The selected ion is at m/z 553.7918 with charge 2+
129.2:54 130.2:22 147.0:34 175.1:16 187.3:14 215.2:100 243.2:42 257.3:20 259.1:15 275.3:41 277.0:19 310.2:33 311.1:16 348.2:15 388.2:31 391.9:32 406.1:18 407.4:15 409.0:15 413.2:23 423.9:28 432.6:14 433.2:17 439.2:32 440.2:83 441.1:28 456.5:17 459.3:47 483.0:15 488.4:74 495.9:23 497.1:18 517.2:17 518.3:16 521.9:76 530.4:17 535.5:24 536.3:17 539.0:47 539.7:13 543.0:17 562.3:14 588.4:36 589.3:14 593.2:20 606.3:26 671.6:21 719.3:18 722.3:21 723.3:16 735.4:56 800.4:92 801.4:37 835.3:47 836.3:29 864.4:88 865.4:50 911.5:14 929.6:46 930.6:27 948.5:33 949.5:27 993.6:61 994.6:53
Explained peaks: {"147.0": "y1", "275.3": "y2", "388.2": "y3", "459.3": "y4", "588.4": "y5", "735.4": "y6", "864.4": "y7", "993.6": "y8", "243.2": "b2", "719.3": "b6", "257.3": "y2-H2O", "215.2": "a2", "589.3": "y5+i", "865.4": "y7+i"}
First choice: IEEM(ox)EAIKK - 0.99
Theoretical neutral mass: 1105.5689 Da
Mass error: +0.1 ppm
Bonds covered: 8 of 8
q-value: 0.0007
Order taken from the database: none

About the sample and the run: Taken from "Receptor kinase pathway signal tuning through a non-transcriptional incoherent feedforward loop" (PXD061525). This sample is of Arabidopsis thaliana origin. Sample details: treatment: CLE45 peptide; material: roots; dose: 20 nM; time: 3 h treatment; extract: anti-GFP immunoprecipitate, gel lane 15-250 kDa. The digestion used trypsin. The instrument used was Orbitrap Fusion. Fragments were measured at unit resolution, so match them within 0.5 m/z.